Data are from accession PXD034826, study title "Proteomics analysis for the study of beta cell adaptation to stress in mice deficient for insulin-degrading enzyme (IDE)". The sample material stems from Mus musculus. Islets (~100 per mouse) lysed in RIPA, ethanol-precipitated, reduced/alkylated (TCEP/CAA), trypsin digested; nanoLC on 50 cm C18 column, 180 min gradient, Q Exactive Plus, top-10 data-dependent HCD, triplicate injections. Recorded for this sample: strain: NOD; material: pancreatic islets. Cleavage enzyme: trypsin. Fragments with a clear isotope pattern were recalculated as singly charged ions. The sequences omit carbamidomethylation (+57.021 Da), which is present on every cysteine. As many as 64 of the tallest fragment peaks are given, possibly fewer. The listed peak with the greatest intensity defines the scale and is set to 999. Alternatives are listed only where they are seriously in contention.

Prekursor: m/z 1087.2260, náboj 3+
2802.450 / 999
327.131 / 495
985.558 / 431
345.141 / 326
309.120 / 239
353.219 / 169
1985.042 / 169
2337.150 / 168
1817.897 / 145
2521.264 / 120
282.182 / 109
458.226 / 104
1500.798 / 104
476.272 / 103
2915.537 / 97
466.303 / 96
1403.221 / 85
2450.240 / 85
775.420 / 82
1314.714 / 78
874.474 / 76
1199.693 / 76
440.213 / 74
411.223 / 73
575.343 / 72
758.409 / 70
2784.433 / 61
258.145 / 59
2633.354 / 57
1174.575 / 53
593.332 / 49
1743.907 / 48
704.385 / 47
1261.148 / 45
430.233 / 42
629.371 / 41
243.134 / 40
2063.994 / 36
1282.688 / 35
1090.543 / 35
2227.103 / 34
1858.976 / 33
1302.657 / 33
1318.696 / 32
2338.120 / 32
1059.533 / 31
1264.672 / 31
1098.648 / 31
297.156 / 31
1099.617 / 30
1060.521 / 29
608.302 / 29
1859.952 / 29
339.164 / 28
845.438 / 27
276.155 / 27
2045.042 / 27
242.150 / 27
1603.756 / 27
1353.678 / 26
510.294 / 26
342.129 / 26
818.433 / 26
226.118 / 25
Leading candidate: ESQLPALAIYESVDDKWDTLPIAEVTVEK (near certain)
Formula: C147H231N33O50
Calculated mass: 3258.6548 Da
Mass error: +0.4 ppm
Cleavages seen: 18 of 28
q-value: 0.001
Source protein: Endoplasmic reticulum resident protein 27 (Erp27, Q9D8U3)
Residues: 216-244
Taxon: Mus musculus
Order not shown by the fragments: E1-Q3, P5-L7, Y10-E11, V13-D14, D15-K16, P21-I22, T26-V27, E28-K29
Identified fragments:
2802.450 / 999 y25
327.131 / 495 b3-H2O
985.558 / 431 y9
345.141 / 326 b3
309.120 / 239 unknown
353.219 / 169 internal PALA
1985.042 / 169 unknown
2337.150 / 168 y20
1817.897 / 145 unknown
2521.264 / 120 y22
282.182 / 109 internal LPA
458.226 / 104 b4
1500.798 / 104 y13
476.272 / 103 y4
2915.537 / 97 y26
466.303 / 96 internal PALAI
1403.221 / 85 unknown
2450.240 / 85 y21
775.420 / 82 y7
1314.714 / 78 y12
874.474 / 76 unknown
1199.693 / 76 y11
440.213 / 74 b4-H2O
411.223 / 73 internal PIAE
575.343 / 72 y5
758.409 / 70 unknown
2784.433 / 61 b25
258.145 / 59 y2-H2O
2633.354 / 57 unknown
1174.575 / 53 unknown
593.332 / 49 unknown
1743.907 / 48 y15
704.385 / 47 y6
1261.148 / 45 y22²⁺
430.233 / 42 a4
629.371 / 41 internal PALAIY
243.134 / 40 unknown
2063.994 / 36 unknown
1282.688 / 35 unknown
1090.543 / 35 unknown
2227.103 / 34 unknown
1858.976 / 33 unknown
1302.657 / 33 b12
1318.696 / 32 unknown
2338.120 / 32 unknown
1059.533 / 31 unknown
1264.672 / 31 unknown
1098.648 / 31 y10
297.156 / 31 unknown
1099.617 / 30 unknown
1060.521 / 29 unknown
608.302 / 29 b6-H2O
1859.952 / 29 unknown
339.164 / 28 unknown
845.438 / 27 unknown
276.155 / 27 y2
2045.042 / 27 y18
242.150 / 27 internal QL
1603.756 / 27 unknown
1353.678 / 26 unknown
510.294 / 26 internal PIAEV
342.129 / 26 unknown
818.433 / 26 unknown
226.118 / 25 unknown